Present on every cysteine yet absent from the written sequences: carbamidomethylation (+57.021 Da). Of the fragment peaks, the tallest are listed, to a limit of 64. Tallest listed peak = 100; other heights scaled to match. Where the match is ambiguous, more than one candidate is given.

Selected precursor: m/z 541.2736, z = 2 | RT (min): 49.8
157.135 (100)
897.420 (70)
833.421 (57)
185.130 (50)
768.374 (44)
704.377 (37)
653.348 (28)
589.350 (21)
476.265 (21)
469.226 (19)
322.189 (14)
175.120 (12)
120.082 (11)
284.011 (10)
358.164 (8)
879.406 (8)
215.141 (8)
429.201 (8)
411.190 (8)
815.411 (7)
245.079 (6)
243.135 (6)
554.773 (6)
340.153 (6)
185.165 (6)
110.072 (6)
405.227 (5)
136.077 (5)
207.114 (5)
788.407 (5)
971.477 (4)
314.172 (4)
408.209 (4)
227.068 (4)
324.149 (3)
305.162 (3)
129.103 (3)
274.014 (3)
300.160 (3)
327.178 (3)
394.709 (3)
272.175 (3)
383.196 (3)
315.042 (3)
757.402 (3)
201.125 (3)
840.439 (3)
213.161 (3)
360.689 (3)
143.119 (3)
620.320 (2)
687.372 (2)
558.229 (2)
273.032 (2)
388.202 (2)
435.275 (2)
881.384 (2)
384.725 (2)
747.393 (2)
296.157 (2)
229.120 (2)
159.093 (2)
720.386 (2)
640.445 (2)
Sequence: ALEDLAM(ox)FR
Certainty: 0.98
Mods: oxidation on M7
Chemical formula: C47H76N12O15S
Mass error: +4.9 ppm
Observed mass: 1080.533 Da
Ion assignments: 120.082 (Imm-F); 157.135 (a2); 175.120 (y1); 185.130 (b2); 201.125 (int. DL-CO); 215.141 (int. LE-CO); 227.068 (int. ED-H2O); 229.120 (int. DL); 243.135 (int. LE); 245.079 (int. ED); 300.160 (int. DLA); 305.162 (y2-NH3); 314.172 (b3); 322.189 (y2); 327.178 (y5++); 340.153 (int. LED-H2O); 358.164 (int. LED); 405.227 (y3-CH4SO); 411.190 (b4-H2O); 429.201 (b4); 469.226 (y3); 476.265 (y4-CH4SO); 589.350 (y5-CH4SO); 653.348 (y5); 704.377 (y6-CH4SO); 768.374 (y6); 833.421 (y7-CH4SO); 879.406 (y7-H2O); 897.420 (y7)

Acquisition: Taxon: Homo sapiens. Fragmentation technique: HCD.